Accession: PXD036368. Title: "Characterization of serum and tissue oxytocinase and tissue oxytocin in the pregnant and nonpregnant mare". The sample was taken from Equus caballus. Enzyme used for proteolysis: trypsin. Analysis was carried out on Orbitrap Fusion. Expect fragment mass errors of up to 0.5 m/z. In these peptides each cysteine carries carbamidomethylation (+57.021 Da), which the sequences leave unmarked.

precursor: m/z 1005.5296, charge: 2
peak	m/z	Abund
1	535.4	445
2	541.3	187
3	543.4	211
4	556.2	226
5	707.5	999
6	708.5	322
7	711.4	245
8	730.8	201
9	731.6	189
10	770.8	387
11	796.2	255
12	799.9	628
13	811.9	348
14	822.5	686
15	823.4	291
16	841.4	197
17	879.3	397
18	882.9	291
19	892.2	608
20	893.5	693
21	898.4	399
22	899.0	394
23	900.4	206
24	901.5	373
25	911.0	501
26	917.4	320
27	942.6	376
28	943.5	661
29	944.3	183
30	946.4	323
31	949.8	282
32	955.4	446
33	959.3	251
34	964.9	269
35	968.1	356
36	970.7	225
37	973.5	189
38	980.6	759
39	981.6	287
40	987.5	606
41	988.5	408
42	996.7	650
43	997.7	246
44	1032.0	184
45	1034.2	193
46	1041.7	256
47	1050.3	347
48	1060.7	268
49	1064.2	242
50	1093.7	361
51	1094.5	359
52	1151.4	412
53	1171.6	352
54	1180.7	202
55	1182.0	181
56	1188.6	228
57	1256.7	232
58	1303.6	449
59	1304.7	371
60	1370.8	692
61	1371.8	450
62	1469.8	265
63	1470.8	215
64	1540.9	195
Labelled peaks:
y4 535.4
y6 +GD 707.5
y7 +N(+0.98) 822.5
y8 +A 893.5
y9 +S 980.6
y10 +L 1093.7
y11 +Y 1256.7
y12 +N 1370.8
y13 +V 1469.8
y14 +A 1540.9
y16(2+) +LE 892.2
b5 541.3
b8 +VNY 917.4
b11 +LSA 1188.6
b12 +N(+0.98) 1303.6
b8-NH3 900.4
precursor-H2O(2+) 996.7
y6 isotope 708.5
y7 isotope 823.4
y9 isotope 981.6
b12 isotope 1304.7
y12 isotope 1371.8
y13 isotope 1470.8
Putative peptide: LNLEAVNYLSAN(+0.98)GDFKIK
Estimated probability: 98%
Formula: C91H144N22O29; Explained intensity: 43%; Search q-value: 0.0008